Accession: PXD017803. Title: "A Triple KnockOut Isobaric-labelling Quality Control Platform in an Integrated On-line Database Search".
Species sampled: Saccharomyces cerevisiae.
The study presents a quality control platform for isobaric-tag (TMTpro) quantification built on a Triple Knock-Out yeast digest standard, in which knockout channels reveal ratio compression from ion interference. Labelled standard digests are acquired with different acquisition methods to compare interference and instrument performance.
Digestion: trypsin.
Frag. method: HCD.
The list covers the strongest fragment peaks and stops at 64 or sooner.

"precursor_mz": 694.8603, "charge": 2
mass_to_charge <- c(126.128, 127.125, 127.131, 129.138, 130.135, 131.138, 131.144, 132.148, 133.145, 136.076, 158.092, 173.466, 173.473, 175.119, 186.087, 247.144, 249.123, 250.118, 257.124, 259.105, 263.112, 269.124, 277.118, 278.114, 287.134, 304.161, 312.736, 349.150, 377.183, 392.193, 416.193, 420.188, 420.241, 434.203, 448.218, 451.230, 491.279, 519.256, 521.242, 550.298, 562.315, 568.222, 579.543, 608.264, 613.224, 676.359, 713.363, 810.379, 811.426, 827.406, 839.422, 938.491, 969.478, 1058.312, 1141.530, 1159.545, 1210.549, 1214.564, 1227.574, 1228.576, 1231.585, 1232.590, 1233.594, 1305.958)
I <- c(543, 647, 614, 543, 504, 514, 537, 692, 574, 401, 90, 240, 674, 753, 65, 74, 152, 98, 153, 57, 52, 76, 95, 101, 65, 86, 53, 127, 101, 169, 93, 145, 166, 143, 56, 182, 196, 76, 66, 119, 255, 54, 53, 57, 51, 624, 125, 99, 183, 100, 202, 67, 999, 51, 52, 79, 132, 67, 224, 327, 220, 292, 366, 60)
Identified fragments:
- y1+ +R, 175.119
- y2+ +E, 304.161
- y3+ +F, 451.230
- y4+ +V, 550.298
- y5+ +Y, 713.363
- y6+ +N, 827.406
- y8+ +AA, 969.478
- b1+ +(itraq8)-D, 420.241
- b2+ +A, 491.279
- b3+ +A, 562.315
- b4+ +N, 676.359
- b5+ +Y, 839.422
- b6+ +V, 938.491
- y1-NH3+, 158.092
- y2-NH3+, 287.134
- y3-NH3+, 434.203
- y6-NH3+, 810.379
- a5+, 811.426
- int. AAN, 257.124
- int. ANY, 349.150
- int. NYV, 377.183
- int. AANY, 420.188
- int. ANYV, 448.218
- immonium Y, 136.076
Best match: (itraq8)-DAANYVFER
Chance of being right: 0.99
Alternatives: none found
PTMs: an iTRAQ 8-plex tag on the N-terminus
Calculated monoisotopic mass: 1387.7039 Da
Explained intensity: 37%
From protein: Single-stranded DNA-binding protein RIM1, mitochondrial (RIM1, P32445)
Protein positions: 89-97
Species: Saccharomyces cerevisiae